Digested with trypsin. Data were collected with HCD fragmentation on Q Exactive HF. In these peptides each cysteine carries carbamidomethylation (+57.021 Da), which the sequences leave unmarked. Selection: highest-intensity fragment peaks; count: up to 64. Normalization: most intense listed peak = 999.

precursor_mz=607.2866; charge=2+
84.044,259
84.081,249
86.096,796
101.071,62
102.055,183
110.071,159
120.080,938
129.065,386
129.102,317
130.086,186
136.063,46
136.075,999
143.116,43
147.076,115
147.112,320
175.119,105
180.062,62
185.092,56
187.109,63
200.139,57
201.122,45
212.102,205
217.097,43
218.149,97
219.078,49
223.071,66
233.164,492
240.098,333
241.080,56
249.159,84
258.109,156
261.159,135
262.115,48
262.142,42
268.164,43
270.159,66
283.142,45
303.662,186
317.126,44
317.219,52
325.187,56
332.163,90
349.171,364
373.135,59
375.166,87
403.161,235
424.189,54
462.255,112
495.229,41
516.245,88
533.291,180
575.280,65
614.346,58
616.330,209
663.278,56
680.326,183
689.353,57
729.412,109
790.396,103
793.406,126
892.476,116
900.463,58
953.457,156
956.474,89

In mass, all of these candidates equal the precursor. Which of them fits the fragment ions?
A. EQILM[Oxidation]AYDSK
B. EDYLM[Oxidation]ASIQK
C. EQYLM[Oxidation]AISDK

Chosen: C (EQYLM[Oxidation]AISDK).

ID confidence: 0.90
Peaks accounted for: 84.044 [imm. E-18], 84.081 [imm. K-17], 86.096 [imm. L/I], 101.071 [imm. Q], 102.055 [a1], 129.102 [y1-18], 130.086 [y1-17], 136.075 [imm. Y], 147.112 [y1], 201.122 [int IS], 219.078 [int M[Oxidation]A], 240.098 [b2-18], 241.080 [b2-17], 258.109 [b2], 262.142 [y2], 332.163 [int LM[Oxidation]A], 349.171 [y3], 403.161 [b3-18], 424.189 [int YLM[Oxidation]], 462.255 [y4], 495.229 [int YLM[Oxidation]A], 516.245 [b4-18], 533.291 [y5], 616.330 [y6-64], 663.278 [b5-18], 680.326 [y6], 729.412 [y7-64], 793.406 [y7], 892.476 [y8-64], 956.474 [y8]